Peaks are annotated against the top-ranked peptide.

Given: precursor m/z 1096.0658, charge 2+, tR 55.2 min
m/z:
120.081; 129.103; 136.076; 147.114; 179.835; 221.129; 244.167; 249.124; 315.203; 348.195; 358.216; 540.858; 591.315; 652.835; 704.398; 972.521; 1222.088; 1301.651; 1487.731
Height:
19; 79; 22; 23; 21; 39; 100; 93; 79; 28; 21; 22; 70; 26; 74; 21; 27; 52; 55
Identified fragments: 147.114 is y1 +K; 244.167 is y2 +P; 315.203 is y3 +A; 1301.651 is y11; 1487.731 is y12 +W; 249.124 is b2 +TF; 348.195 is b3 +V; 591.315 is b5 +KD; 704.398 is b6 +I; 652.835 is b11 2+; 129.103 is y1-H2O; 221.129 is a2; 120.081 is Imm-F; 136.076 is Imm-Y
Match: TFVKDIWDLADYFYVAPK
Estimated confidence: 0.99
Formula: C108H151N21O28
Calculated monoisotopic mass: 2190.1037 Da
Precursor error: +6.1 ppm
Backbone bonds with an ion: 9 of 17
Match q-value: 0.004
Protein: Glutamate--tRNA ligase (gltX, F0RHB1)
Position in protein: 390-407
Species: Cellulophaga lytica
Measured neutral mass: 2190.117 Da
Residues the ladder does not order: T1-F2, K4-D5, D8-D11, Y12-V15

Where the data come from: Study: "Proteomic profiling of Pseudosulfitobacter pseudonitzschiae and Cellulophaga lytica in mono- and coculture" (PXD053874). Species listed for the study: Cellulophaga lytica and Pseudosulfitobacter pseudonitzschiae. Recorded for this sample: material: cells from agar colonies; medium: RMAR agar (1.2% agar). Digestion protease: trypsin. The instrument in this experiment was Orbitrap Exploris 480; ions were fragmented by HCD.